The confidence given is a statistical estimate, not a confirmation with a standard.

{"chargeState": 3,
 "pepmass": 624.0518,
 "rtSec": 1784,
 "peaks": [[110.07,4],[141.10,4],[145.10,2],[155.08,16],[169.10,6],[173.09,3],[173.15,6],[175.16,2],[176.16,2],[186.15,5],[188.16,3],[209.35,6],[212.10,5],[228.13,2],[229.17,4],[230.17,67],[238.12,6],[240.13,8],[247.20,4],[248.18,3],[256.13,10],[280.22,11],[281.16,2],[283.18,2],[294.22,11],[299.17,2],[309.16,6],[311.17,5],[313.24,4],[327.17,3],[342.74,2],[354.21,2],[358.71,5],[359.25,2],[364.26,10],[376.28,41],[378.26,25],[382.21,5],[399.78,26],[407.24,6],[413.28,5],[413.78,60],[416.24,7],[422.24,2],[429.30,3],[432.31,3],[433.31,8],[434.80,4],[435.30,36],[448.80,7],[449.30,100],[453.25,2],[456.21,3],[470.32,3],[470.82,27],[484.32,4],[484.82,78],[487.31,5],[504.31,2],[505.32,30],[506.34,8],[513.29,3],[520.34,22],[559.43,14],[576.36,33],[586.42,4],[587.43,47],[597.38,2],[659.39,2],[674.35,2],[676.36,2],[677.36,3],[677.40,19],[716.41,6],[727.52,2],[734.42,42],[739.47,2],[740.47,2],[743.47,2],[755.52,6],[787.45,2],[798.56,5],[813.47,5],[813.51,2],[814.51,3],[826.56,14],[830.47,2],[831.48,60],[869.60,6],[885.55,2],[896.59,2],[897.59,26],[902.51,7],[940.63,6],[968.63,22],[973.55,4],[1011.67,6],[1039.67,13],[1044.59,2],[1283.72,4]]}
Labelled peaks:
y1 376.28
y2 505.32
y3 576.36
y4 677.40
y5 734.42
y6 831.48
y6 2+ 416.24
y7 902.51
y8 973.55
y9 1044.59
y12 1283.72
b1 587.43
b1 2+ 294.22
b2 2+ 342.74
b3 755.52
b3 2+ 378.26
b4 826.56
b4 2+ 413.78
b5 897.59
b5 2+ 449.30
b6 968.63
b6 2+ 484.82
b7 1039.67
b7 2+ 520.34
b9 2+ 597.38
y1-NH3 359.25
y2-H2O 487.31
y4-H2O 659.39
y5-H2O 716.41
y5-H2O 2+ 358.71
y6-H2O 813.47
y6-H2O 2+ 407.24
a1 559.43
a3 727.52
a4 798.56
a5 869.60
a6 940.63
a7 1011.67
internal PA-CO 141.10
internal TA-CO 145.10
internal PG 155.08
internal PA 169.10
internal TA 173.09
internal PGT-H2O 238.12
internal PAA 240.13
internal PGT 256.13
internal PAAA 311.17
internal APGT 327.17
internal PAAAA 382.21
internal PAAAAA 453.25
internal PGTAE 456.21
tag ion 230.17
Likeliest peptide: [TMT6plex]-K[TMT6plex]PAAAAAPGTAEK[TMT6plex] - very strong
Theoretical neutral mass: 1869.1292 Da | Precursor mass error: +2.3 ppm | Share of listed intensity explained: 78% | Bonds covered: 12 of 12 | From protein: Serpin H1 (SERPINH1, P50454) | Taxon: Homo sapiens

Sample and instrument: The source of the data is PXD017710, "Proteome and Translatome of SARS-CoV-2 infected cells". The origin of the sample is Homo sapiens. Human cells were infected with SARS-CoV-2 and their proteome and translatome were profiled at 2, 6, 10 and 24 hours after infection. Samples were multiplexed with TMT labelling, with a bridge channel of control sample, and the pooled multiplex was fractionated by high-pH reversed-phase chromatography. Sample details: run type: fraction series; material: cells; fraction: 5. Peptides were produced with trypsin as the protease. Note that the data were acquired on Q Exactive HF with HCD fragmentation.